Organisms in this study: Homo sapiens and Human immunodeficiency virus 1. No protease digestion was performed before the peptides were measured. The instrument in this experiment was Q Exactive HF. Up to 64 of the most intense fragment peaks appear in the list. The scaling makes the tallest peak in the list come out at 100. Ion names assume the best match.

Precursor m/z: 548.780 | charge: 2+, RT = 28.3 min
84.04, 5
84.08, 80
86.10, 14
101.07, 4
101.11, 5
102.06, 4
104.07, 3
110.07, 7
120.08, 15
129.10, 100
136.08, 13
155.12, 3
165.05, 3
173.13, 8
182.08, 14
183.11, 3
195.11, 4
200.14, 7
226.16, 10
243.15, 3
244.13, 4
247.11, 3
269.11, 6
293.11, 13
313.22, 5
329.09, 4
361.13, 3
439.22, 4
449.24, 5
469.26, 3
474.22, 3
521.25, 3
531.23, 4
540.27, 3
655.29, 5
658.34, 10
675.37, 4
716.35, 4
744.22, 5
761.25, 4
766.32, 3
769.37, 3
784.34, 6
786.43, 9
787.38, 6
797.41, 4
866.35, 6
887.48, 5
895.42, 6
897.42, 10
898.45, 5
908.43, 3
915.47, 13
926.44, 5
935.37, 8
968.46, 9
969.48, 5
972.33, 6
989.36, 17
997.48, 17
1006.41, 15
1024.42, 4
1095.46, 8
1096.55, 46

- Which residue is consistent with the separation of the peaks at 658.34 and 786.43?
  The gap equals 128.09 and corresponds to lysine (K), which has a residue mass of 128.09.

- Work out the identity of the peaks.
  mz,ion
182.08,y1
439.22,y3
655.29,y5
784.34,y6
897.42,y7
968.46,y8
200.14,b2
313.22,b3
658.34,b6
786.43,b7
915.47,b8
293.11,y2-H2O
269.11,y4-NH3²⁺
766.32,y6-H2O
183.11,b2-NH3
898.45,b8-NH3
449.24,b8-H2O²⁺
101.11,a1
887.48,a8
540.27,p-NH3²⁺
1096.55,p
474.22,internal-ETDK
84.04,imm(E-H2O)
84.08,imm(K-NH3)
86.10,imm(L/I)
102.06,imm(E)
136.08,imm(Y)

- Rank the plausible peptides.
  KAIETDKEY [almost certain]